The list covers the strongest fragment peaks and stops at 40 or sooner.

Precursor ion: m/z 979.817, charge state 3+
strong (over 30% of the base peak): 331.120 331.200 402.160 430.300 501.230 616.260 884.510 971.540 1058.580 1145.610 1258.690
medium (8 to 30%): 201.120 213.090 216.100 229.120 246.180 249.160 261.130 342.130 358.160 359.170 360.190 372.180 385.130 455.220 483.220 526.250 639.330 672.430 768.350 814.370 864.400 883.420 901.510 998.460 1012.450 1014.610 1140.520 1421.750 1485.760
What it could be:
  TNDAVDGPIEGAQFTYISSSPDEIALVK [99%]
Chemical formula: C129H201N31O47
Calculated mass: 2936.4291 Da
Taxon: Rattus norvegicus
Precursor neutral mass: 2936.429 Da
Annotated peaks: y2 = 246.18, y4 = 430.30, y6 = 672.43, y8 = 884.51, y9 = 971.54, y10 = 1058.58, y11 = 1145.61, y12 = 1258.69, y13 = 1421.75, b2 = 216.10, b3 = 331.12, b4 = 402.16, b5 = 501.23, b6 = 616.26, b9 = 883.42, b10 = 1012.45, b12 = 1140.52, b4-NH3 = 385.13, b5-H2O = 483.22, PDE internal = 342.13, DEI internal = 358.16, PDEIA internal = 526.25

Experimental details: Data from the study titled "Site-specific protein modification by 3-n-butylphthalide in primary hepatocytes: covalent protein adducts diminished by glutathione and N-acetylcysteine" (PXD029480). Sampled organism(s): Rattus norvegicus. The peptides result from digestion with trypsin. MS instrument: Q Exactive HF-X.